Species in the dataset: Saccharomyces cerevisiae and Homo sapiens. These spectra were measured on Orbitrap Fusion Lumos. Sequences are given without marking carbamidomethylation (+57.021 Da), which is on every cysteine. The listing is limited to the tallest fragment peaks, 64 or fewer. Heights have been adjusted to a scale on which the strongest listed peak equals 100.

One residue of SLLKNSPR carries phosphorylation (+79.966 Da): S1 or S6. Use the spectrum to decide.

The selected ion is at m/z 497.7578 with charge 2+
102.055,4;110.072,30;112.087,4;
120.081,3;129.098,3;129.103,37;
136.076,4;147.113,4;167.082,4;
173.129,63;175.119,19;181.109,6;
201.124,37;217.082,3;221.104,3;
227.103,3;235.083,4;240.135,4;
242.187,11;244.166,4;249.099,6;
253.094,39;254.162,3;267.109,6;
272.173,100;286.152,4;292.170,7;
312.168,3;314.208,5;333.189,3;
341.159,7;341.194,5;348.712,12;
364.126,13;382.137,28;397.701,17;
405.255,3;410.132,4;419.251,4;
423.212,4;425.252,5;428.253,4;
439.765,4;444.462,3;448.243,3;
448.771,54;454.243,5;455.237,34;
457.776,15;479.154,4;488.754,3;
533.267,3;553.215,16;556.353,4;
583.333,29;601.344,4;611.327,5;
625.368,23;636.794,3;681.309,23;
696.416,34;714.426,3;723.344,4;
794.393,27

When tested against b(2) at 201.124, y(5) at 681.309 and y(6) at 794.393, the placement at S6 holds and the placement at S1 does not. Modification site S6, peptide SLLKNS[Phospho]PR.

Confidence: confident, 99%
Explained peaks: {"112.087": "immonium R-NH3", "173.129": "a(2)", "175.119": "y(1)", "201.124": "b(2)", "242.187": "internal LK", "254.162": "y(2)-H2O", "272.173": "y(2)", "292.170": "y(5)-H3PO4(2+)", "314.208": "b(3)", "341.159": "y(5)(2+)", "341.194": "y(3)-H3PO4", "348.712": "y(6)-H3PO4(2+)", "397.701": "y(6)(2+)", "405.255": "y(7)-H3PO4(2+)", "448.771": "precursor-H3PO4(2+)", "454.243": "y(7)(2+)", "455.237": "y(4)-H3PO4", "488.754": "precursor-H2O(2+)", "553.215": "y(4)", "583.333": "y(5)-H3PO4", "625.368": "b(6)-H3PO4", "681.309": "y(5)", "696.416": "y(6)-H3PO4", "723.344": "b(6)", "794.393": "y(6)"}